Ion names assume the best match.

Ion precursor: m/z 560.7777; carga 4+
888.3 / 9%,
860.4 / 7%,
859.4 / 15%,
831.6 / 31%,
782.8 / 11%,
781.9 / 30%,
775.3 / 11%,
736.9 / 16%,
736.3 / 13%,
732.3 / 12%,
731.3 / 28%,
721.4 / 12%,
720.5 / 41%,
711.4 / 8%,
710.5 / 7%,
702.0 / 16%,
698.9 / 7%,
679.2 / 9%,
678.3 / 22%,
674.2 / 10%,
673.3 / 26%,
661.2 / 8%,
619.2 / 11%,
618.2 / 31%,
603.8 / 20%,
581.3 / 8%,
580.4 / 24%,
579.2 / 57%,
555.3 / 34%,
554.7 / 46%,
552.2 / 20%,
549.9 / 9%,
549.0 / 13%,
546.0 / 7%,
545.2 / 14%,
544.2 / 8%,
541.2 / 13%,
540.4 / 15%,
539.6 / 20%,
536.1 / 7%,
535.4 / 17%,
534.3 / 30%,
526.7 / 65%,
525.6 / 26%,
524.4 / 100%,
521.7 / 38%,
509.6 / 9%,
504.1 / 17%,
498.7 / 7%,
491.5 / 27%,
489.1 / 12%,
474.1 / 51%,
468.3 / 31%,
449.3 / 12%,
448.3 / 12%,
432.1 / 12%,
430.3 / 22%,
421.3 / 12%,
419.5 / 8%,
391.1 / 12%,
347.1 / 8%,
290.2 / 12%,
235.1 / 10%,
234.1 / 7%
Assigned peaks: 432.1 is y3 +QER; 579.2 is y4 +F; 678.3 is y5 +V; 419.5 is y6²⁺ +C[+57.0215]; 448.3 is y7²⁺ +G; 524.4 is b8²⁺; 673.3 is b11²⁺ +LGQ; 702.0 is b12²⁺ +G; 781.9 is b13²⁺ +C[+57.0215]; 521.7 is b13³⁺; 831.6 is b14²⁺ +V; 554.7 is b14³⁺; 661.2 is y5-NH3; 580.4 is y4 iso1; 679.2 is y5 iso1
Proposed peptide: [+57.0215]-RDPLHEELLGQGC[+57.0215]VFQER
Match confidence: 0.50
Competing matches: none close
Precursor neutral mass: 2239.082 Da

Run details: Sample details: material: liver. The peptides come from proteins digested with trypsin. Fragmented using CID. Fragment m/z values are accurate only to about 0.5.